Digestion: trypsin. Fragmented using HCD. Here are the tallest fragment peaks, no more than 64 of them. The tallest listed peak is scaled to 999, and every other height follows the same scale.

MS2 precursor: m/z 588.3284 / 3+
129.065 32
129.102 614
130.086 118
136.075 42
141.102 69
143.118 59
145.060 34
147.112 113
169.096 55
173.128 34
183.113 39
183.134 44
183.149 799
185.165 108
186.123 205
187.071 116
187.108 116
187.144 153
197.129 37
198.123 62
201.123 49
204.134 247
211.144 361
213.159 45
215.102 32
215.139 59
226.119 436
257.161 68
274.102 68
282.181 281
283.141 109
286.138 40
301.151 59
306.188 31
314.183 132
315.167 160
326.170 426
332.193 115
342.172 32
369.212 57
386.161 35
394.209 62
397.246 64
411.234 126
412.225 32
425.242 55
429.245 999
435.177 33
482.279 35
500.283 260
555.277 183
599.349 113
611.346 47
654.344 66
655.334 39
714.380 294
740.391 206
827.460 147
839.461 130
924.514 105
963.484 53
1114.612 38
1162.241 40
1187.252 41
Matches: {"GKPLASGEVPLDVAPQGK": "99%"}
Modified residues: none | Elemental formula: C78H131N21O25 | Calculated mass: 1761.9625 Da | Bond coverage: 12 of 17 | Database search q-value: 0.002 | Observed mass: 1761.963 Da | Peptide ends: one end was not made by the enzyme | Stretches of unproven order: G1-K2, P3-G7
Labelled peaks:
y_1-H2O	129.102
y_1-NH3	130.086
int SG	145.060
y_1	147.112
b_2-NH3	169.096
int PL-CO	183.149
b_2	186.123
int GE	187.071
y_2-NH3	187.108
int VP	197.129
int PQ-CO	198.123
y_2	204.134
int PL	211.144
int DV	215.102
int PQ	226.119
int SGE	274.102
int PLA	282.181
int PQG	283.141
int GEV	286.138
y_3-H2O	314.183
y_3-NH3	315.167
int EVP	326.170
y_3	332.193
int PLAS	369.212
y_4-H2O	411.234
y_4	429.245
y_5	500.283
int PLASGE	555.277
y_6	599.349
b_7	611.346
y_7	714.380
b_8	740.391
y_8	827.460
b_9	839.461
y_9	924.514